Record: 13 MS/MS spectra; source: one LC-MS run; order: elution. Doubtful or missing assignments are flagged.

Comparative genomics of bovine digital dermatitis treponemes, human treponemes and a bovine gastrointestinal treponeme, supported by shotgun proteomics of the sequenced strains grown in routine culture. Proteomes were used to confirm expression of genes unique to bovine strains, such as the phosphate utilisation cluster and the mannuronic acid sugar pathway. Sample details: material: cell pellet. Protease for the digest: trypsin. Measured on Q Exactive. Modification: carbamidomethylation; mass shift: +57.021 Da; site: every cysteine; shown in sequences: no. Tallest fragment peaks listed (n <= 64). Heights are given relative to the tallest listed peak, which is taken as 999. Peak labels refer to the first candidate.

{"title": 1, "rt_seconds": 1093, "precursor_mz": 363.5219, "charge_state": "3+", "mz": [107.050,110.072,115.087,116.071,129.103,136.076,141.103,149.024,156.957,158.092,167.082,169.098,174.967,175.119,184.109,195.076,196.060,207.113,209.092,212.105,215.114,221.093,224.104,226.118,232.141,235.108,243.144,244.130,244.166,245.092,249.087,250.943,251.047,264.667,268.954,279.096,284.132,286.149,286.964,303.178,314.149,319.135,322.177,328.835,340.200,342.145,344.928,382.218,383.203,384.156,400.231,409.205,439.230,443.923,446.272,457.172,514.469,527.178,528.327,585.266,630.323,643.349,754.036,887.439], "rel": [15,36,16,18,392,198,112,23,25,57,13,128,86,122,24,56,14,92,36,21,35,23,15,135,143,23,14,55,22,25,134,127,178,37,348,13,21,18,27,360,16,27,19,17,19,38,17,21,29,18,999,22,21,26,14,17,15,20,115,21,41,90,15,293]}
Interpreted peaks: 175.119 is y1, 232.141 is y2, 303.178 is y3, 400.231 is y4, 528.327 is y5, 264.667 is y5++, 643.349 is y6, 322.177 is y6++, 439.230 is y8++, 212.105 is b2, 158.092 is y1-NH3, 215.114 is y2-NH3, 286.149 is y3-NH3, 382.218 is y4-H2O, 383.203 is y4-NH3, 195.076 is b2-NH3, 184.109 is a2, 141.103 is int(PA-CO), 169.098 is int(PA), 207.113 is int(AY-CO), 226.118 is int(PAG), 235.108 is int(AY), 244.130 is int(DK), 279.096 is int(YD), 136.076 is immonium Y
Peptide: NPAYDKPAGR
How sure: very high, 99%
Chemical formula: C47H73N15O15
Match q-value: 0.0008

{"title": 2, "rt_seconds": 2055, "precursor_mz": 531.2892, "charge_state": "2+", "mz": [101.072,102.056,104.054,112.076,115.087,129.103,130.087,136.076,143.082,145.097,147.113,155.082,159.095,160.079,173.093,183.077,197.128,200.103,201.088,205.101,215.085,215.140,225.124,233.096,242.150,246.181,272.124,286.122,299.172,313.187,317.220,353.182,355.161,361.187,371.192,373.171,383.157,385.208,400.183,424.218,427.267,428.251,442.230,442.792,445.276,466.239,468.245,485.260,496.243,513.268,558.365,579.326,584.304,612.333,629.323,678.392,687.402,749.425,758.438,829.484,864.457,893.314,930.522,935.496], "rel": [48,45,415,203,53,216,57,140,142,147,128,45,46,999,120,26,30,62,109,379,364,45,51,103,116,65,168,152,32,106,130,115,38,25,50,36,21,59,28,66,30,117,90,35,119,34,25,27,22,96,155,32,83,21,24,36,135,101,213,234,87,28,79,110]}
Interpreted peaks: 147.113 is y1, 246.181 is y2, 317.220 is y3, 445.276 is y4, 558.365 is y5, 687.402 is y6, 758.438 is y7, 829.484 is y8, 930.522 is y9, 233.096 is b2, 129.103 is y1-H2O, 130.087 is y1-NH3, 427.267 is y4-H2O, 428.251 is y4-NH3, 215.085 is b2-H2O, 286.122 is b3-H2O, 205.101 is a2, 272.124 is int(AAE), 299.172 is int(QAV), 313.187 is int(IQA), 353.182 is int(EIQ-H2O), 371.192 is int(EIQ), 373.171 is int(TAAE), 385.208 is int(AAEI), 442.230 is int(AEIQ), 101.072 is immonium Q, 102.056 is immonium E, 104.054 is immonium M
Peptide: MTAAEIQAVK
How sure: very high, 99%
Chemical formula: C45H80N12O15S
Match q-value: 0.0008

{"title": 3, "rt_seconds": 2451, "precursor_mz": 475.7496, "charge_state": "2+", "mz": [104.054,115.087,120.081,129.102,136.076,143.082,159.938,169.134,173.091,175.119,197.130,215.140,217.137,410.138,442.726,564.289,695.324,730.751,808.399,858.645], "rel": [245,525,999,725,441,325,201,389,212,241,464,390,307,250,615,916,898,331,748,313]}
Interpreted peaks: 175.119 is y1, 564.289 is y4, 695.324 is y5, 808.399 is y6, 143.082 is b2, 115.087 is a2, 104.054 is immonium M, 120.081 is immonium F
Peptide: AALMQFNR
How sure: very high, 98%
Chemical formula: C41H67N13O11S
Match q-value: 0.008

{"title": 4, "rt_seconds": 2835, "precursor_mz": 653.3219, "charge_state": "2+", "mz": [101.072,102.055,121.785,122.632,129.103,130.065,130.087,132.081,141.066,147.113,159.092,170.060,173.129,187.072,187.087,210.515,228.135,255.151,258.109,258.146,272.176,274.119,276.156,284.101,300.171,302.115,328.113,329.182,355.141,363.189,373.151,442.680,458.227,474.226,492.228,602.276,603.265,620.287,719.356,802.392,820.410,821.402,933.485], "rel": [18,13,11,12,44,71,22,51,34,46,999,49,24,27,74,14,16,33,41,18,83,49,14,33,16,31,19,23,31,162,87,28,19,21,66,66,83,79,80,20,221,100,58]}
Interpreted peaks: 147.113 is y1, 276.156 is y2, 363.189 is y3, 492.228 is y4, 620.287 is y5, 719.356 is y6, 820.410 is y7, 933.485 is y8, 187.072 is b2, 373.151 is b3, 129.103 is y1-H2O, 130.087 is y1-NH3, 258.146 is y2-H2O, 474.226 is y4-H2O, 602.276 is y5-H2O, 603.265 is y5-NH3, 802.392 is y7-H2O, 355.141 is b3-H2O, 228.135 is int(VQ), 258.109 is int(QE), 272.176 is int(WL-CO), 274.119 is int(DW-CO), 300.171 is int(WL), 302.115 is int(DW), 329.182 is int(TVQ), 458.227 is int(TVQE), 101.072 is immonium Q, 102.055 is immonium E, 159.092 is immonium W
Peptide: ADWLTVQESEK
How sure: very high, 99%
Chemical formula: C57H88N14O21
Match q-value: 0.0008

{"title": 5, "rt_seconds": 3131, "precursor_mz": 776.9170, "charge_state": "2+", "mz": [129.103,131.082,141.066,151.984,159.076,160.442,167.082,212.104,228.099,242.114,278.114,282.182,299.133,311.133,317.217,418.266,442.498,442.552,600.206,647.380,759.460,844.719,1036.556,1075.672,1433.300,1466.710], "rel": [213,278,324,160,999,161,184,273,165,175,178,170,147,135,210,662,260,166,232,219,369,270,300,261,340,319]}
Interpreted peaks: 317.217 is y3, 418.266 is y4, 759.460 is y7, 159.076 is b2, 129.103 is y1-H2O, 141.066 is b2-H2O, 212.104 is b3-H2O, 299.133 is b4-H2O, 131.082 is a2, 278.114 is int(NY)
Peptide: ASASTVNYIEVTGLK
How sure: high, 90%
Chemical formula: C68H113N17O24
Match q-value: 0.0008

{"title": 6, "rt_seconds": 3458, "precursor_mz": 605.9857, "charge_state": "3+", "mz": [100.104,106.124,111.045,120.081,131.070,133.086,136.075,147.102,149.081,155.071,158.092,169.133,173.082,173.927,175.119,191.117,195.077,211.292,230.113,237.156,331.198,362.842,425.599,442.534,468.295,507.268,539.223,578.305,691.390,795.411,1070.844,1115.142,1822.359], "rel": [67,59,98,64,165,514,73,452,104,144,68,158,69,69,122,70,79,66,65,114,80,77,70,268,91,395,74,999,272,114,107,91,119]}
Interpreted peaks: 175.119 is y1, 507.268 is y4, 578.305 is y5, 691.390 is y6, 158.092 is y1-NH3, 120.081 is immonium F
Peptide: AGLNPVASTENAIAFNAR
How sure: low, 60%
Alternatives: something unlisted, low, 40%

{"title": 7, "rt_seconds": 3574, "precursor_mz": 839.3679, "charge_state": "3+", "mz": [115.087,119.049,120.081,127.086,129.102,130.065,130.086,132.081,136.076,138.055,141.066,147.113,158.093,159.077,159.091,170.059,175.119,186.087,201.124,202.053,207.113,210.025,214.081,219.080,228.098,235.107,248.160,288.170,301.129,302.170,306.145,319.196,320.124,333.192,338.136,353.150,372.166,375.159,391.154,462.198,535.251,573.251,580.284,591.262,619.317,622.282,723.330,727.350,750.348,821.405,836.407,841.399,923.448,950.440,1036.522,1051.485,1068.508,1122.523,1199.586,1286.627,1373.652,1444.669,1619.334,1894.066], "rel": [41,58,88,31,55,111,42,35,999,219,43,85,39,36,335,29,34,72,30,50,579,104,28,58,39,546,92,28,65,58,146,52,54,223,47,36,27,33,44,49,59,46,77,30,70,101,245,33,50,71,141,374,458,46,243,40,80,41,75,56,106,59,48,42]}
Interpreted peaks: 147.113 is y1, 248.160 is y2, 319.196 is y3, 619.317 is y6, 750.348 is y7, 821.405 is y8, 950.440 is y9, 1051.485 is y10, 1122.523 is y11, 219.080 is b2, 320.124 is b3, 129.102 is y1-H2O, 130.086 is y1-NH3, 302.170 is y3-NH3, 159.091 is immonium W
Peptide: AM[Oxidation]TGTDGSTWNANAATEAMGGWATK
How sure: high, 90%
Chemical formula: C104H158N30O39S2
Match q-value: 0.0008

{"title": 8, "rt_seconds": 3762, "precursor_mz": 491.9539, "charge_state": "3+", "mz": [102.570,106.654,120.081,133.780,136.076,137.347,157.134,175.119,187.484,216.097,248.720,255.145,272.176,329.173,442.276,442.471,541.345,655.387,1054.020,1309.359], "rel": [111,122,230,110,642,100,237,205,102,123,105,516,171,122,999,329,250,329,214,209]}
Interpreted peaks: 175.119 is y1, 272.176 is y2, 442.276 is y4, 541.345 is y5, 655.387 is y6, 255.145 is y2-NH3, 216.097 is int(SGA), 136.076 is immonium Y
Peptide: ISGAYLTLNVGLPR
How sure: high, 90%
Chemical formula: C67H112N18O19
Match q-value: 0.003

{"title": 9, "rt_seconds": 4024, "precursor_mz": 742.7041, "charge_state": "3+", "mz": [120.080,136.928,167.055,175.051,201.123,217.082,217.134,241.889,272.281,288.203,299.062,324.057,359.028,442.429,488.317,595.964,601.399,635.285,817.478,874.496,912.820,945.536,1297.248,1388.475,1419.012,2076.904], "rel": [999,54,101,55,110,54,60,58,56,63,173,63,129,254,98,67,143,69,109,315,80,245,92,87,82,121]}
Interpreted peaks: 288.203 is y2, 488.317 is y4, 601.399 is y5, 817.478 is y7, 874.496 is y8, 945.536 is y9, 201.123 is b2, 217.082 is int(SE), 120.080 is immonium F
Peptide: VTEGADEPFTSFAGSEITVIR
How sure: high, 90%
Chemical formula: C98H152N24O35
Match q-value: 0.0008

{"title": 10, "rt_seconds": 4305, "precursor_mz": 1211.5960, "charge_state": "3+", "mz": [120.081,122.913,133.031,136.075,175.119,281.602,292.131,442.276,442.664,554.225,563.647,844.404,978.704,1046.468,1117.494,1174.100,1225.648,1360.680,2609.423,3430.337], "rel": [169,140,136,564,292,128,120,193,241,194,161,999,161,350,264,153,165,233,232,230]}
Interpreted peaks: 175.119 is y1, 442.276 is y4, 844.404 is y8, 1046.468 is y10, 1117.494 is y11, 554.225 is b4, 292.131 is int(YQ), 120.081 is immonium F, 136.075 is immonium Y
Peptide: FDYQFITPQRPYFILANATTQASDGANCPAVR
How sure: low, 60%
Alternatives: something unlisted, low, 40%

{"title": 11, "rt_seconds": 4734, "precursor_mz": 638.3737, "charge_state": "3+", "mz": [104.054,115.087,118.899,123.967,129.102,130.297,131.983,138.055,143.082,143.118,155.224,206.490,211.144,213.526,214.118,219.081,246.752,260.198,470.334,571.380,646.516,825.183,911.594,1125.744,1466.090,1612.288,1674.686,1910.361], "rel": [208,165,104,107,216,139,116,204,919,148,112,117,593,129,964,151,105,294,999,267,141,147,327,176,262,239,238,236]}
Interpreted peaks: 260.198 is y2, 470.334 is y4, 571.380 is y5, 911.594 is y9, 143.082 is b2, 214.118 is b3, 129.102 is y1-H2O, 115.087 is a2, 211.144 is int(PL), 219.081 is int(AM[Oxidation]), 104.054 is immonium M
Peptide: AAAMIGIAM[Oxidation]GVGGLITPLIK
How sure: moderate, 75%
Alternatives: AAAM[Oxidation]IGIAMGVGGLITPLIK, very low, 15%

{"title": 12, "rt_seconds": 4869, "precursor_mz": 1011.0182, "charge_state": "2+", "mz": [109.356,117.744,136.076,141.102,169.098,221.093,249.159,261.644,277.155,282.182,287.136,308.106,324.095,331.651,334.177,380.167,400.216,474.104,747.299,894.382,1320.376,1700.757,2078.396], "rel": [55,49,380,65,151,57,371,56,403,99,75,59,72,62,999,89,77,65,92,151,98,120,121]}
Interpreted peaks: 747.299 is y5, 894.382 is y6, 277.155 is b2, 334.177 is b3, 249.159 is a2, 141.102 is int(PA-CO), 169.098 is int(PA), 221.093 is int(YG), 282.182 is int(LPA), 287.136 is int(SQA), 308.106 is int(FC), 400.216 is int(ALSQ), 136.076 is immonium Y
Peptide: IYGLPALSQAIFCYYNK
How sure: high, 90%
Chemical formula: C96H141N21O25S
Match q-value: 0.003

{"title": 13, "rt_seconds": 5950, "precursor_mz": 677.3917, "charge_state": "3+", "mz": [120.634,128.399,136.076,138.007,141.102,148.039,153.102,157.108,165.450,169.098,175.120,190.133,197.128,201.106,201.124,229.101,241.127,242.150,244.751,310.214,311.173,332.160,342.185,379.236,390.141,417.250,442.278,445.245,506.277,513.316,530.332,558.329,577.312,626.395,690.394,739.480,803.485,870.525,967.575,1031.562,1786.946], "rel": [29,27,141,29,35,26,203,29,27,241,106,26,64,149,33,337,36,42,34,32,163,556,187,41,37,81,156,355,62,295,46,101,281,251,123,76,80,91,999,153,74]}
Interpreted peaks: 175.120 is y1, 506.277 is y4, 577.312 is y5, 690.394 is y6, 803.485 is y7, 1031.562 is y9, 242.150 is b3, 157.108 is y1-H2O, 442.278 is y4-CH4SO, 513.316 is y5-CH4SO, 626.395 is y6-CH4SO, 739.480 is y7-CH4SO, 870.525 is y8-CH4SO, 967.575 is y9-CH4SO, 311.173 is b4-H2O, 136.076 is immonium Y
Peptide: AGLSLPAYLIPMLIAAIM[Oxidation]R
How sure: high, 90%
Chemical formula: C94H160N22O23S2
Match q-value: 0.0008